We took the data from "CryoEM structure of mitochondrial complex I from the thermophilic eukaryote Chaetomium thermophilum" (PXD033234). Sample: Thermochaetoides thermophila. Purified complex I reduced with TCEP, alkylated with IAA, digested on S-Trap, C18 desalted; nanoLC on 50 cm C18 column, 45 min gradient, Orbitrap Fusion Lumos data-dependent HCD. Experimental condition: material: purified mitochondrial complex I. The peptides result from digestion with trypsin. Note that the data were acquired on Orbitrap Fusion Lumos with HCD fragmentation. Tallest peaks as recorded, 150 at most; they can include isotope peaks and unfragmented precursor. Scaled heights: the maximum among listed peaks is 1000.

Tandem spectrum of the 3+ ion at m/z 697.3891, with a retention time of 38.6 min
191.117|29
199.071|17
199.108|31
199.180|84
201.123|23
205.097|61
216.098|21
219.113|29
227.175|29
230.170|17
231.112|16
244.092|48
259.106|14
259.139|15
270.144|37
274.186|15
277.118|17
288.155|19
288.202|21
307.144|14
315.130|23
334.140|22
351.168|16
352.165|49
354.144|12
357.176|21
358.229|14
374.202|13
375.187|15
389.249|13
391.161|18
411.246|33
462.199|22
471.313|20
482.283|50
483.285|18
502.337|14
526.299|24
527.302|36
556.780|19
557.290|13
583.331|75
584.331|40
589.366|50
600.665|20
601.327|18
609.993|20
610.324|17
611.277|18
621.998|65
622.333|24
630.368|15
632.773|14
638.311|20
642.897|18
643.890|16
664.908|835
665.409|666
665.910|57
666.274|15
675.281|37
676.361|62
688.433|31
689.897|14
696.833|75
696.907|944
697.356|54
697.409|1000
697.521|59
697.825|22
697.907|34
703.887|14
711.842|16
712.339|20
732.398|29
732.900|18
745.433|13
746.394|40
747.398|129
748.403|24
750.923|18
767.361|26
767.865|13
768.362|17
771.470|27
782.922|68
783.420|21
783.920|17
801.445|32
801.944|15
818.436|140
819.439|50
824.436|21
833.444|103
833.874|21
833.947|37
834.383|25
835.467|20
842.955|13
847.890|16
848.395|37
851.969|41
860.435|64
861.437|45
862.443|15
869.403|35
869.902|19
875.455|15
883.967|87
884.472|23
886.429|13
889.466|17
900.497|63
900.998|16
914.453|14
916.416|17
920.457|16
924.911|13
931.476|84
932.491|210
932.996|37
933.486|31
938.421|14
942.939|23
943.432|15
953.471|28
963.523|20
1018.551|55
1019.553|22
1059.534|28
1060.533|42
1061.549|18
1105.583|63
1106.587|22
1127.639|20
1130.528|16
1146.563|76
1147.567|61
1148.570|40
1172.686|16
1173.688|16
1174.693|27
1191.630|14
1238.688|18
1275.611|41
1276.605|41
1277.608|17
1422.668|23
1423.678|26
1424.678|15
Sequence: IIPTTTGSKDLQM[+15.9949]VSLTLR
Conf.: very strong
PTMs: oxidation on M13
Formula: C90H160N24O30S
Monoisotopic mass: 2089.1453 Da
Share of listed intensity explained: 20%
Backbone bonds with an ion: 14 of 18
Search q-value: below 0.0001
Source protein: Prohibitin (CTHT_0063420, G0SEE1)
Location: 75-93
Neutral mass: 2089.145 Da
Fragment annotation: 288.202: y2 +LR | 389.249: y3 +T | 502.337: y4 +L | 589.366: y5 +S | 688.433: y6 +V | 835.467: y7 +M[+15.9949] | 963.523: y8 +Q | 1191.630: y10 +DL | 703.887: y12++ +SK | 732.398: y13++ +G | 782.922: y14++ +T | 833.444: y15++ +T | 883.967: y16++ +T | 932.491: y17++ +P | 621.998: y17+++ | 227.175: b2 +II | 1127.639: b11 | 771.470: y7-CH4SO | 818.436: y7-NH3 | 750.923: y14-CH4SO++ | 801.445: y15-CH4SO++ | 824.436: y15-H2O++ | 851.969: y16-CH4SO++ | 875.455: y16-NH3++ | 900.497: y17-CH4SO++ | 199.180: a2 | 334.140: int M[+15.9949]VS | 357.176: int DLQ | 374.202: int TGSK | 462.199: int QM[+15.9949]VS | 622.333: y17+++ isotope | 732.900: y13++ isotope | 783.420: y14++ isotope | 783.920: y14++ 2nd isotope | 801.944: y15-CH4SO++ isotope | 819.439: y7-NH3 isotope | 833.947: y15++ isotope | 884.472: y16++ isotope | 900.998: y17-CH4SO++ isotope | 932.996: y17++ isotope
Apparently also in the isolation window: GFFADQFESQANYTAHVR (3+, m/z 696.66): 205.097: b2 | 274.186: y2 | 352.165: b3 | 411.246: y3 | 482.283: y4 | 583.331: y5 | 746.394: y6 | 860.435: y7 | 931.476: y8 | 1059.534: y9 | 1146.563: y10 | 1275.611: y11 | 1422.668: y12